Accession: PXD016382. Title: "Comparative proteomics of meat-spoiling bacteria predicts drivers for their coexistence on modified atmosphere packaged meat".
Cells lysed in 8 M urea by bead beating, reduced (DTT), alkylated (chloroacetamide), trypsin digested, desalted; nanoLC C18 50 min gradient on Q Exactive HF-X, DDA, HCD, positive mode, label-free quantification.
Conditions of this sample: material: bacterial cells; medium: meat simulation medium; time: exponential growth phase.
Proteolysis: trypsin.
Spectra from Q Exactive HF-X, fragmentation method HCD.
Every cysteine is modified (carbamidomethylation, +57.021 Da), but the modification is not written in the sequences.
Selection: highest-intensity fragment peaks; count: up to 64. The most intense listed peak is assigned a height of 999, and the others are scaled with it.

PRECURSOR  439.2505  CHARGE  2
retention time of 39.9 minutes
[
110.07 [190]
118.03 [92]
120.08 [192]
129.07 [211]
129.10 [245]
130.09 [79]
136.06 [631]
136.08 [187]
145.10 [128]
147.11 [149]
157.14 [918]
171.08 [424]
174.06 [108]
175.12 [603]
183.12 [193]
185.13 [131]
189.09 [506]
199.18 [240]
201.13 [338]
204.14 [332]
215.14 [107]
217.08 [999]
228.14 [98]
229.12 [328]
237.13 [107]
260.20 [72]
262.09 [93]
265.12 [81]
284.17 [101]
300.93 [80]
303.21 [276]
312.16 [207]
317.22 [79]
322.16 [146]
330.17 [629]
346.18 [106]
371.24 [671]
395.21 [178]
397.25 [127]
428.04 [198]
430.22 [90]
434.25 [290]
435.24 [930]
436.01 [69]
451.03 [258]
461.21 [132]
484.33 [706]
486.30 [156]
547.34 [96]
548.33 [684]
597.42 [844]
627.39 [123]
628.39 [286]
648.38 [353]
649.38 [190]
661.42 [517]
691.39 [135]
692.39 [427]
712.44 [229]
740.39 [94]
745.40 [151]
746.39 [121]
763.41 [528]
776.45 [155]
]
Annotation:
175.12  y1 +R
322.16  y2 +M[+15.9949]
435.24  y3 +I
548.33  y4 +I
661.42  y5 +L
776.45  y6 +D
217.08  b2 +TD
330.17  b3 +L
371.24  y3-CH4SO
484.33  y4-CH4SO
597.42  y5-CH4SO
712.44  y6-CH4SO
312.16  b3-H2O
189.09  a2
Plausible peptides:
1. TDLIIM[+15.9949]R (very high)
Mods: oxidation on M6 | Chemical formula: C37H68N10O12S | Error: +14.3 ppm | Share of listed intensity explained: 43% | Bonds covered: 6 of 6 | Protein: Transcription antitermination protein NusB (nusB, A0AAW9K3P9) | Observed mass: 876.486 Da | Order not shown by the fragments: none
Probably mixed in: IDTIMVGK (2+), giving y1 147.11, y2 204.14, b2 229.12, y3 303.21, y4 434.25, y5 547.34, y6 648.38, y7 763.41